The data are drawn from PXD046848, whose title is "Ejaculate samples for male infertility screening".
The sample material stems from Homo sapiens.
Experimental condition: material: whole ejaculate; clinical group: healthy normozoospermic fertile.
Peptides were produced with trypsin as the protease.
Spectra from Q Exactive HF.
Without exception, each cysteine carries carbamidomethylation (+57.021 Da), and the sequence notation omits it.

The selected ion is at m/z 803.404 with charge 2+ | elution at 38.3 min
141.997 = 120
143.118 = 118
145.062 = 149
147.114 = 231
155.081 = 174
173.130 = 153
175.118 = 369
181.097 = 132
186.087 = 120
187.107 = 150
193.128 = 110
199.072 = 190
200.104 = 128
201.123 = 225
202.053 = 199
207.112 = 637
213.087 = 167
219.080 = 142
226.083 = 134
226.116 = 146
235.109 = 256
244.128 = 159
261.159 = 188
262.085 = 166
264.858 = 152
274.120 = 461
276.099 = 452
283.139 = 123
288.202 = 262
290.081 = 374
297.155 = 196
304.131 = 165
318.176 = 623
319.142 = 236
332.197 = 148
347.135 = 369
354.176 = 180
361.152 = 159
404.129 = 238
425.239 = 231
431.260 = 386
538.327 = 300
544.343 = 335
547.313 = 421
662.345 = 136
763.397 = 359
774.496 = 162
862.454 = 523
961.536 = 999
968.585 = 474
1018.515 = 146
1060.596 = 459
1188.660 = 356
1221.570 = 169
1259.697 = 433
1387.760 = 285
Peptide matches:
1. AYCENPDIVLIGNK: very strong, 99%
Modifications: only the fixed ones
Formula: C70H112N18O23S
Calculated monoisotopic mass: 1604.7868 Da
Cleavages seen: 7 of 13
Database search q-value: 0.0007
Protein match: Ras-related protein Rab-27B (RAB27B, O00194)
Protein's organism: Homo sapiens
Measured neutral mass: 1604.793 Da
Cleavage: one end was not made by the enzyme
Ions assigned:
mz,ion
147.114,y1
261.159,y2
318.176,y3
431.260,y4
544.343,y5
968.585,y9
235.109,b2
244.128,y2-NH3
207.112,a2
425.239,int. PDIV
538.327,int. PDIVL